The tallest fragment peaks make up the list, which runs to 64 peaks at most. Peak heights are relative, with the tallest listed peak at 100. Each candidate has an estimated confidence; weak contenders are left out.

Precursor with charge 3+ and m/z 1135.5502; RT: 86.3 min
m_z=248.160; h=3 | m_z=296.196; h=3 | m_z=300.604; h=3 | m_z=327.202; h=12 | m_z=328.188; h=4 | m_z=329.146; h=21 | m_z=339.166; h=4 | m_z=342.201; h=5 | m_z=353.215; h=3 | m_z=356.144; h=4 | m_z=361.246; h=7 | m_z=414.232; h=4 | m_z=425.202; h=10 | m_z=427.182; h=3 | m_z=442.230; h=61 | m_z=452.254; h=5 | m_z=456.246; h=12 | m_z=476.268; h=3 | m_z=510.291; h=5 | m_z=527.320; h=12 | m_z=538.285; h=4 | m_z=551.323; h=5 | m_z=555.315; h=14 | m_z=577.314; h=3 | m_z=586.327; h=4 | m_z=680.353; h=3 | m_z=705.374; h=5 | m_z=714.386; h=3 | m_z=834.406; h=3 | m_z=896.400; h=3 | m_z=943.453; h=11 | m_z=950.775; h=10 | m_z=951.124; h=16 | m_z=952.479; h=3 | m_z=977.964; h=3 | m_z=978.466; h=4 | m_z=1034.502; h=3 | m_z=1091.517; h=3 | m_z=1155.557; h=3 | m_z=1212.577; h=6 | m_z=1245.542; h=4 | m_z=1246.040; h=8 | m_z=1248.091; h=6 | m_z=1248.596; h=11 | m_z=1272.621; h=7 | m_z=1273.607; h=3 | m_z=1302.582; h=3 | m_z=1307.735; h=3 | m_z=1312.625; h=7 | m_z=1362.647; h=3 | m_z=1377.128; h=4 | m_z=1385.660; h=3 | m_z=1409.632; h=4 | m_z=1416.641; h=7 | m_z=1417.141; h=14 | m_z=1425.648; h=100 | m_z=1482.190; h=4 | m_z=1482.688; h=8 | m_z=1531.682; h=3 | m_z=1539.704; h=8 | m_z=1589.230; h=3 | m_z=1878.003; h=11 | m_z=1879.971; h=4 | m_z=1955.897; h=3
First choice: INVDIPEEANQNLSFGATERWWEQTDLTK, probability 99%
Mods: none
Calculated monoisotopic mass: 3403.6321 Da
Share of listed intensity explained: 68%
Backbone bonds with an ion: 19 of 28
Protein match: Leucine-rich repeat-containing protein 40 (LRRC40, Q9H9A6)
Residues the ladder does not order: I1-N2, S14-E19, R20-W22, T28-K29
What each peak is: 248.160 (y2+), 327.202 (b3+), 329.146 (int NVD), 356.144 (int PEE), 361.246 (y3+), 414.232 (a4+), 425.202 (b4-NH3+), 427.182 (int PEEA), 442.230 (b4+), 476.268 (y4+), 538.285 (b5-NH3+), 555.315 (b5+), 577.314 (y5+), 705.374 (y6+), 834.406 (y7+), 977.964 (y16++), 978.466 (y16++ 13C), 1034.502 (y17++), 1091.517 (y18++), 1155.557 (y19++), 1212.577 (y20++), 1248.091 (y21++), 1248.596 (y21++ 13C), 1312.625 (y22++), 1362.647 (y10+), 1377.128 (y23++), 1416.641 (y24-H2O++), 1417.141 (y24-NH3++), 1425.648 (y24++), 1482.190 (y25++), 1482.688 (y25++ 13C), 1539.704 (y26++), 1589.230 (y27++)

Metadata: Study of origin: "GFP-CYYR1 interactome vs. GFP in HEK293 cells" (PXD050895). The sample material stems from Homo sapiens. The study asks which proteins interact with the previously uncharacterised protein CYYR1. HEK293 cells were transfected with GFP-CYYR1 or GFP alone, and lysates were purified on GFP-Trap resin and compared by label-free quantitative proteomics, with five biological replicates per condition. Recorded for this sample: strain: HEK293; material: cell lysate; extract: GFP-Trap affinity pull-down. Protease used: trypsin. Tandem mass spectra were obtained on Q Exactive HF-X by means of HCD fragmentation.